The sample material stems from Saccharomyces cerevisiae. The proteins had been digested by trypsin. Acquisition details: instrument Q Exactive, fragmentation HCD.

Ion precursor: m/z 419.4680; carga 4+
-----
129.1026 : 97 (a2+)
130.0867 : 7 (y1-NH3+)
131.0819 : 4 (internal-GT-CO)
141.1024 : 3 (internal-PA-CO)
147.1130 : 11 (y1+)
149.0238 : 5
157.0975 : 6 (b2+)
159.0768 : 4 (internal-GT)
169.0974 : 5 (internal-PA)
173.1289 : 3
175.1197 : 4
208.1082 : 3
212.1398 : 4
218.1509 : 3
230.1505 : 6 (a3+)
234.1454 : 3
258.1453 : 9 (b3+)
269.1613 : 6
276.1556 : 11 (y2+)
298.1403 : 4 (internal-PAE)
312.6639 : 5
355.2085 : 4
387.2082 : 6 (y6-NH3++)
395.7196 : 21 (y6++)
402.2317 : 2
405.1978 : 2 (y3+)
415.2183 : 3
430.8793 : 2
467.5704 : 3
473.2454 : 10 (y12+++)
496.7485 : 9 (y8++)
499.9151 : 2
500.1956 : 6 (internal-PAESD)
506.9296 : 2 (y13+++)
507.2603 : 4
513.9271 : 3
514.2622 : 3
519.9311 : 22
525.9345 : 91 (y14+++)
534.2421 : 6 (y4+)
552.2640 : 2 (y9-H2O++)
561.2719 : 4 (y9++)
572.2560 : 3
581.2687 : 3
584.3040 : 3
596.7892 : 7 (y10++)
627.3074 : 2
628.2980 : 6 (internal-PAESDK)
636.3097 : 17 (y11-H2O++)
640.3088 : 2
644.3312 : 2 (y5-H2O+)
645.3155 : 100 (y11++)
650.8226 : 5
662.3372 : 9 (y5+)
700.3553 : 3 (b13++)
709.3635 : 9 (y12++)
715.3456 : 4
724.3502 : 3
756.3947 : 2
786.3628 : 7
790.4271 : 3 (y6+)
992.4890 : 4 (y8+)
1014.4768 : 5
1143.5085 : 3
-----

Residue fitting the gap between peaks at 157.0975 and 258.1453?
The gap equals 101.0478 and corresponds to threonine (T), which has a residue mass of 101.0477.

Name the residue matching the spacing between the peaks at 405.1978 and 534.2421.
Measured gap 129.0443 versus residue mass 129.0426: a match to glutamate (E).

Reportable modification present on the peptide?
Nope.

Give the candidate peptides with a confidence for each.
- VGTKPAESDKKEEEK [99%]